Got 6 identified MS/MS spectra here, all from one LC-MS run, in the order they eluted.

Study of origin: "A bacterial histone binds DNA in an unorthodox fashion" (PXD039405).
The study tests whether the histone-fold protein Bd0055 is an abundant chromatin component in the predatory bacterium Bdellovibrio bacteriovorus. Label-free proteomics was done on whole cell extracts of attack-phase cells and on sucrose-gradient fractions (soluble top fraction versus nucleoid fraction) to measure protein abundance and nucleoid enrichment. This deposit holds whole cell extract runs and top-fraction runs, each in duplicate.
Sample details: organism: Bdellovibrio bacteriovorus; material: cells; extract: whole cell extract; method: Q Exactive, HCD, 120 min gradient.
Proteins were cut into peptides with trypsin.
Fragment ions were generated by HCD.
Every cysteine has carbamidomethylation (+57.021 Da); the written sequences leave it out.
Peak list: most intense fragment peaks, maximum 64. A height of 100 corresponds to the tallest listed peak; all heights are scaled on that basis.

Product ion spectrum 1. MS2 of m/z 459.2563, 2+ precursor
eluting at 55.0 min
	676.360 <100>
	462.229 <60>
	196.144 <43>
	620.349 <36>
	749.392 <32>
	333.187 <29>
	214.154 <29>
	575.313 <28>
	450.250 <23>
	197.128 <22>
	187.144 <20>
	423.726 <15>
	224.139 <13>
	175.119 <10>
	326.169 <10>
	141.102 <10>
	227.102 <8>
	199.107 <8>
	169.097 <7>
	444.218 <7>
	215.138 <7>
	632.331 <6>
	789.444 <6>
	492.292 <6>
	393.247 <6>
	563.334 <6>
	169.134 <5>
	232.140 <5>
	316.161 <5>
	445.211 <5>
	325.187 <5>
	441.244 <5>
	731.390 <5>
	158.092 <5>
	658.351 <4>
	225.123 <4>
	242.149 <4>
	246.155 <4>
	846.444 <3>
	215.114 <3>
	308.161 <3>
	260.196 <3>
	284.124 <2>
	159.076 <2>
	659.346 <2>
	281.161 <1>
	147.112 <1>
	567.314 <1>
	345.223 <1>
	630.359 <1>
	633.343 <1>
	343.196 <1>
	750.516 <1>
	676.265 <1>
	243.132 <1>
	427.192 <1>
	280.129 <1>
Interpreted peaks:
- 158.092: y1-17
- 159.076: TG internal
- 175.119: y1
- 187.144: IT-28 internal
- 197.128: IT-18 internal
- 214.154: a2
- 215.114: y2-17
- 215.138: IT internal
- 224.139: b2-18
- 225.123: b2-17
- 232.140: y2
- 242.149: b2
- 243.132: IE internal
- 316.161: y3-17
- 325.187: b3-18
- 326.169: b3-17
- 333.187: y3
- 343.196: b3
- 444.218: y4-18
- 450.250: parent-18^2
- 462.229: y4
- 567.314: b5-18
- 575.313: y5
- 658.351: y6-18
- 676.360: y6
- 789.444: y7
Candidate: QITIETGR, probability 99%
Calculated monoisotopic mass: 916.4978 Da | Bond coverage: 7 of 7
Apparently also in the isolation window: APEGAFVAR, 2+, precursor 459.25. Ions: b2 169.097, y2 246.155, y3 345.223, y4 492.292, y6 620.349, y7 749.392, y8 846.444

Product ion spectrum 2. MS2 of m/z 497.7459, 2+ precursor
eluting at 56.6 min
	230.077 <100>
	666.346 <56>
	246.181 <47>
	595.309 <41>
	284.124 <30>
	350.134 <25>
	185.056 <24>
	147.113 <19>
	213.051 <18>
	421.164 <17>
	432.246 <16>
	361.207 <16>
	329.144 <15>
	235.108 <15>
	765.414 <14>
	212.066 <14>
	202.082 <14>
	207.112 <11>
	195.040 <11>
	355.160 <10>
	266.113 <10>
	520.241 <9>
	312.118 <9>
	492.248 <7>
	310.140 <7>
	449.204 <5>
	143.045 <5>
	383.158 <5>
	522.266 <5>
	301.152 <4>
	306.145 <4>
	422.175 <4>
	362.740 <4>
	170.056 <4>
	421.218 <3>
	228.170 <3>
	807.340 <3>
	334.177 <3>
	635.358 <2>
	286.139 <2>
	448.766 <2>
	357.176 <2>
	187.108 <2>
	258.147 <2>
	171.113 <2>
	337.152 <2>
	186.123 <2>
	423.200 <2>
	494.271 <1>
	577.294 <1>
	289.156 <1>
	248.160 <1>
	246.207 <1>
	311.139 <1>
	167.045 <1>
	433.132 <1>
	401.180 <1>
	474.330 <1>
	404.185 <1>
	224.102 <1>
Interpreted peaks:
- 147.113: y1
- 171.113: VA internal
- 202.082: a2
- 207.112: AY-28 internal
- 212.066: b2-18
- 213.051: b2-17
- 228.170: y2-18
- 230.077: b2
- 235.108: AY internal
- 246.181: y2
- 286.139: ADV internal
- 289.156: y5-18^2
- 301.152: a3
- 306.145: AYA internal
- 312.118: b3-17
- 329.144: b3
- 334.177: VAY internal
- 350.134: YAD internal
- 361.207: y3
- 383.158: b4-17
- 432.246: y4
- 449.204: YADV internal
- 577.294: y5-18
- 595.309: y5
- 666.346: y6
- 765.414: y7
Candidate: DNVAYADVK, probability 99%
Calculated monoisotopic mass: 993.4767 Da | Bond coverage: 7 of 8

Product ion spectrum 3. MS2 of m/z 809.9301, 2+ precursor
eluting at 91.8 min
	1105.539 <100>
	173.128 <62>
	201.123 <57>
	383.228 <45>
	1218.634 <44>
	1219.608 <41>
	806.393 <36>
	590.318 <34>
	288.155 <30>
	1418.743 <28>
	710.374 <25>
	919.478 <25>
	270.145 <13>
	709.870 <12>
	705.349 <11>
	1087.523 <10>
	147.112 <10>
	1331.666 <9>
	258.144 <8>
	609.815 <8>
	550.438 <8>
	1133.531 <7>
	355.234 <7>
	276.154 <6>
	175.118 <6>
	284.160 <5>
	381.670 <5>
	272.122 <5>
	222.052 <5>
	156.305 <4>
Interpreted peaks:
- 147.112: y1
- 173.128: a2
- 201.123: b2
- 258.144: y2-18
- 270.145: b3-18
- 276.154: y2
- 288.155: b3
- 383.228: b4-18
- 590.318: y5
- 609.815: y11^2
- 705.349: y6
- 709.870: y13^2
- 806.393: y7
- 919.478: y8
- 1087.523: y10-18
- 1105.539: y10
- 1218.634: y11
- 1418.743: y13
Candidate: TVSLLGEITDKGEEK, probability 99%
Calculated monoisotopic mass: 1617.8461 Da | Bond coverage: 10 of 14

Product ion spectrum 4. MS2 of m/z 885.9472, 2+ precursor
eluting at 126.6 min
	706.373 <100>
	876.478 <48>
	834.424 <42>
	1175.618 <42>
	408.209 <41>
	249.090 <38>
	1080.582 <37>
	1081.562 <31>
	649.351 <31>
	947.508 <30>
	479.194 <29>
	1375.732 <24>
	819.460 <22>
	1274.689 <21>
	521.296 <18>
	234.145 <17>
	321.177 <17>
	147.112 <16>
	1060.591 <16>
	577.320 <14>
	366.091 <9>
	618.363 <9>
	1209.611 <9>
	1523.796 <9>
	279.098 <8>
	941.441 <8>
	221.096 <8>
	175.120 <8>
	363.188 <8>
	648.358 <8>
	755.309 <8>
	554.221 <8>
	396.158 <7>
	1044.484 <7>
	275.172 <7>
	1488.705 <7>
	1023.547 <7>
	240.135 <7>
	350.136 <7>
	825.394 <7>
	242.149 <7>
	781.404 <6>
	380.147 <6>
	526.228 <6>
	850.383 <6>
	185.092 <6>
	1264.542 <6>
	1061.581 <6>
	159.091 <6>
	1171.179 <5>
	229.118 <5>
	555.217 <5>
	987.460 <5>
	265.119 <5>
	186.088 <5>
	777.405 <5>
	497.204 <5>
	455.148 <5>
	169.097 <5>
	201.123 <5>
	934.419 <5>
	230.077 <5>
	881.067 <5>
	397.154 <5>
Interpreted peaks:
- 147.112: y1
- 185.092: b2-64
- 221.096: a2
- 249.090: b2
- 363.188: y3
- 396.158: b3
- 479.194: b4-18
- 497.204: b4
- 577.320: y5
- 648.358: y6
- 777.405: y7
- 834.424: y8
- 947.508: y9
- 1060.591: y10
- 1175.618: y11
- 1274.689: y12
- 1375.732: y13
Candidate: M(+15.99)TFTVDILGEATLSEK, probability 98%
Calculated monoisotopic mass: 1769.8757 Da | Bond coverage: 12 of 15

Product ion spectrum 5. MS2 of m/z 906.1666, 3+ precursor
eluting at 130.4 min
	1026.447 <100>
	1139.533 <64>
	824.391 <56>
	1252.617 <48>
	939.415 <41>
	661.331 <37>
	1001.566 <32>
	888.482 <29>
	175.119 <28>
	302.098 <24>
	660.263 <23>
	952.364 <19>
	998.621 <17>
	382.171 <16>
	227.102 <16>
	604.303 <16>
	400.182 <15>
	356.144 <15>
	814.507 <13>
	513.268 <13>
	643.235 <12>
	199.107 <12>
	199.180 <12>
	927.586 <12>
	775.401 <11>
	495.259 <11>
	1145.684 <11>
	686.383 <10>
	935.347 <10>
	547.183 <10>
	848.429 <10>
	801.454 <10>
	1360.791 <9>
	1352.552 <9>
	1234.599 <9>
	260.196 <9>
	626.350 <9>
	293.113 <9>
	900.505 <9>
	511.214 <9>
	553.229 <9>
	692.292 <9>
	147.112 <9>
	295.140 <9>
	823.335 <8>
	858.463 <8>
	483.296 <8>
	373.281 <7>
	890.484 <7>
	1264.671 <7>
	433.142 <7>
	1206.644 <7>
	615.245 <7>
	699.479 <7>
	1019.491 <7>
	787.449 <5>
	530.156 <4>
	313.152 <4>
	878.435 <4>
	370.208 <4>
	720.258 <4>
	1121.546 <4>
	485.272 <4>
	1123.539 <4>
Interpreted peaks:
- 147.112: y1
- 260.196: y2
- 370.208: b4
- 373.281: y3
- 483.296: b5
- 699.479: y6
- 775.401: b7
- 814.507: y7
- 858.463: y16^2
- 888.482: b8
- 927.586: y8
- 998.621: y9
- 1001.566: b9
- 1145.684: y10
- 1360.791: y13
Candidate: SPGKIEYIIPEEGGTFAIDNLVIIK, probability 99%
Calculated monoisotopic mass: 2715.4735 Da | Bond coverage: 14 of 24

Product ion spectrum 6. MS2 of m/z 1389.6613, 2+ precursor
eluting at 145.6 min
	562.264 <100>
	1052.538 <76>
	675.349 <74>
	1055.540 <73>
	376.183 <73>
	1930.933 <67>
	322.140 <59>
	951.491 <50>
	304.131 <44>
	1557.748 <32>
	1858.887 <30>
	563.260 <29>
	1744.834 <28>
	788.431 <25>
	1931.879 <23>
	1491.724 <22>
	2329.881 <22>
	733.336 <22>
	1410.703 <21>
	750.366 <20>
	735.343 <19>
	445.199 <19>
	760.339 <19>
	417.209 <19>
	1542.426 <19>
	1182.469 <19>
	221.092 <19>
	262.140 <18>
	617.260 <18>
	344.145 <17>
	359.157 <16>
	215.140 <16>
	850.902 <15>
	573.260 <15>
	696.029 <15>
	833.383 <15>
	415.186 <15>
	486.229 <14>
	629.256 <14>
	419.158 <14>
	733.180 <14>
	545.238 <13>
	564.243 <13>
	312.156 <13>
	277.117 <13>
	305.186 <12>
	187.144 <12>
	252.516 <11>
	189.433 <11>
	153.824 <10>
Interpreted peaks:
- 187.144: TI-28 internal
- 215.140: TI internal
- 221.092: b2
- 262.140: y2
- 277.117: FE internal
- 304.131: b3-18
- 322.140: b3
- 344.145: IDD internal
- 359.157: y3-17
- 376.183: y3
- 415.186: DDLA internal
- 417.209: b4-18
- 545.238: y4-17
- 562.264: y4
- 675.349: y5
- 788.431: y6
- 951.491: y7
- 1052.538: y8
- 1744.834: y14
- 1858.887: y15
Candidate: GYTIDDLAANSTFEEVTYLLWNDK, probability 90%
Calculated monoisotopic mass: 2777.3072 Da | Bond coverage: 11 of 23